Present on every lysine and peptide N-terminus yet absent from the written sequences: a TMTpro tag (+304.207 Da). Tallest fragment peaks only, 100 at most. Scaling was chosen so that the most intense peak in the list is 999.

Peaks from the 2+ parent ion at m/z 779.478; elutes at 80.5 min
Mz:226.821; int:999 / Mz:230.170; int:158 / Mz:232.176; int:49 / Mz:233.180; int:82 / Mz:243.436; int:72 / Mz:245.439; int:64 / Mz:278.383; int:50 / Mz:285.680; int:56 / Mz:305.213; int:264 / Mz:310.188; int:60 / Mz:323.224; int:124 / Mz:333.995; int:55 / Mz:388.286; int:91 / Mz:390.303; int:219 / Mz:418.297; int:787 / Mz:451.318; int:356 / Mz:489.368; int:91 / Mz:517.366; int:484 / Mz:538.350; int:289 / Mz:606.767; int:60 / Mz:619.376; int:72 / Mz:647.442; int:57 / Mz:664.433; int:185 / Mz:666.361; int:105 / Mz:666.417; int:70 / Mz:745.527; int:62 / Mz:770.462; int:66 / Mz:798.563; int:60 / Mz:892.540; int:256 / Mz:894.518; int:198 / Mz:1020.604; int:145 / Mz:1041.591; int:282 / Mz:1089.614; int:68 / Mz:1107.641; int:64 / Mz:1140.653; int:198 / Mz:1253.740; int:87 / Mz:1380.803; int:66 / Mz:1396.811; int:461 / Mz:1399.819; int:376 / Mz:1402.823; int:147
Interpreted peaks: 451.318 (y1 +K), 538.350 (y2 +S), 666.417 (y3 +Q), 894.518 (y5 +DL), 1041.591 (y6 +F), 1140.653 (y7 +V), 418.297 (b1 +L), 517.366 (b2 +V), 664.433 (b3 +F), 892.540 (b5 +DL), 1020.604 (b6 +Q), 1107.641 (b7 +S), 1089.614 (b7-H2O), 390.303 (a1), 489.368 (a2), 770.462 (precursor-H2O(2+)), 305.213 (intact tag)
Rank 1: LVFDLQSK (0.99)
Chemical formula: C60[13C]14H122N12[15N]4O19
Calculated monoisotopic mass: 1556.9423 Da
Explained intensity: 54%
Cleavages seen: 6 of 7

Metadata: The protease here was trypsin. The instrument was Orbitrap Fusion Lumos.